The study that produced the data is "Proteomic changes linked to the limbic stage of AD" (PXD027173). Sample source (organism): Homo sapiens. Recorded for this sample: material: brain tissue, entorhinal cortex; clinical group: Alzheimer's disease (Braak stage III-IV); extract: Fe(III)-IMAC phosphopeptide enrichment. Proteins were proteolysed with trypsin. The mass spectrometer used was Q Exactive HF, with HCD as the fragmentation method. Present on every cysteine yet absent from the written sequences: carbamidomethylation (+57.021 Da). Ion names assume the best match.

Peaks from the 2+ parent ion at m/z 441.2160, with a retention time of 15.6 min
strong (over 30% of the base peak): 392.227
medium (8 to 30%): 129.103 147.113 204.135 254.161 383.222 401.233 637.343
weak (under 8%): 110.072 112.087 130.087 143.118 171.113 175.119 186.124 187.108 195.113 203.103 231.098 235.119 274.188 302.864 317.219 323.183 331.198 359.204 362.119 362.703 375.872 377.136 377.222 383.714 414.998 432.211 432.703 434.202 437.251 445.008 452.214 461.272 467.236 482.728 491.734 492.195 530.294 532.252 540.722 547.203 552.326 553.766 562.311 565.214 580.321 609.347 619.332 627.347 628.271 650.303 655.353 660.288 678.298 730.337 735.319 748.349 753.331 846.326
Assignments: y1 +K (147.113), y2 +G (204.135), y3 +L (317.219), y5 +GS (461.272), y6 +S(+79.97) (628.271), b2 +RP (254.161), b5 +S(+79.97)GS (565.214), b6 +L (678.298), b7 +G (735.319), y1-H2O (129.103), y1-NH3 (130.087), y2-H2O (186.124), y2-NH3 (187.108), y6-H3PO4 (530.294), y7-H3PO4 (627.347), b3-H3PO4 (323.183), b5-H3PO4 (467.236), b5-H2O (547.203), b6-H3PO4 (580.321), b6-H2O (660.288), b7-H3PO4 (637.343), a6 (650.303), parent-H3PO4++ (392.227), parent-H2O++ (432.211), parent-NH3++ (432.703), LG-CO internal (143.118), LG internal (171.113), imm R-NH3 (112.087)
Hits:
#1 RPS(+79.97)GSLGK - near certain
Matched intensity: 70% | From protein: G-protein coupled receptor family C group 5 member B (GPRC5B, Q9NZH0) | Precursor neutral mass: 880.417 Da